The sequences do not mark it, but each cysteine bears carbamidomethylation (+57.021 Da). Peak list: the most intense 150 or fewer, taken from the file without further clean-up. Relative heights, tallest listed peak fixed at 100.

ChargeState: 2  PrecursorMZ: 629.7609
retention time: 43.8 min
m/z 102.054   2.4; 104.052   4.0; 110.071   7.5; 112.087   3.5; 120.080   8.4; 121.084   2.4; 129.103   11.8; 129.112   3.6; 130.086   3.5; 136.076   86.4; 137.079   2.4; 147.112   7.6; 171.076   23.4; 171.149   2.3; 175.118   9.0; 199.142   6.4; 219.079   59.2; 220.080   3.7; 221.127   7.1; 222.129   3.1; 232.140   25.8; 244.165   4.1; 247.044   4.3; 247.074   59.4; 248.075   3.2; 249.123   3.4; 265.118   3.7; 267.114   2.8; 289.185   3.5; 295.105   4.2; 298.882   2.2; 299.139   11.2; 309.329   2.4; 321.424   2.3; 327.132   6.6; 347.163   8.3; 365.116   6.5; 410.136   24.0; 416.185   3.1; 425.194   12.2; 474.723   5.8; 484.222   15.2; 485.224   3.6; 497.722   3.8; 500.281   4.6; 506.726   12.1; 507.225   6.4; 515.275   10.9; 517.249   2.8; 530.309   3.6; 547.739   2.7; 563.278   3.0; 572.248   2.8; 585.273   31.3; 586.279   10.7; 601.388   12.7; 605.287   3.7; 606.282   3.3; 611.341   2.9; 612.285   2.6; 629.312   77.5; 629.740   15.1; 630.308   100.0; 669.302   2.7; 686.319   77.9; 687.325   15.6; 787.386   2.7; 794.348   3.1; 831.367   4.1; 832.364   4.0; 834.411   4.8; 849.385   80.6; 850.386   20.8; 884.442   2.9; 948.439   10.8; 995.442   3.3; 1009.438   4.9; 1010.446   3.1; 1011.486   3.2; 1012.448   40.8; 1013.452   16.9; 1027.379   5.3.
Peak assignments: 175.118 = y1 +R | 232.140 = y2 +G | 347.163 = y3 +D | 484.222 = y4 +H | 585.273 = y5 +T | 686.319 = y6 +T | 849.385 = y7 +Y | 425.194 = y7(2+) | 1012.448 = y8 +Y | 506.726 = y8(2+) | 572.248 = y9(2+) +M | 247.074 = b2 +DM | 410.136 = b3 +Y | 1027.379 = b8 | 831.367 = y7-H2O | 416.185 = y7-H2O(2+) | 497.722 = y8-H2O(2+) | 219.079 = a2 | 265.118 = internal YT | 299.139 = internal YY-CO | 327.132 = internal YY | 104.052 = imm M | 110.071 = imm H | 112.087 = imm R-NH3 | 129.112 = imm R | 136.076 = imm Y | 137.079 = imm Y+i | 220.080 = a2+i | 248.075 = b2+i | 485.224 = y4+i | 507.225 = y8(2+)+i | 586.279 = y5+i | 687.325 = y6+i | 832.364 = y7-H2O+i | 850.386 = y7+i | 1013.452 = y8+i
Interpretation: DMYYTTHDGR
ID confidence: 99%
Modified residues: none | Molecular formula: C53H75N15O19S | Precursor mass error: -0.9 ppm | Explained intensity: 63% | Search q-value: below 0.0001 | Observed mass: 1257.507 Da

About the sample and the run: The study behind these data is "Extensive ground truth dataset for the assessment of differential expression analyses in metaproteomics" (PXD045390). Digested with trypsin. Instrument and fragmentation method: Orbitrap Exploris 480, HCD.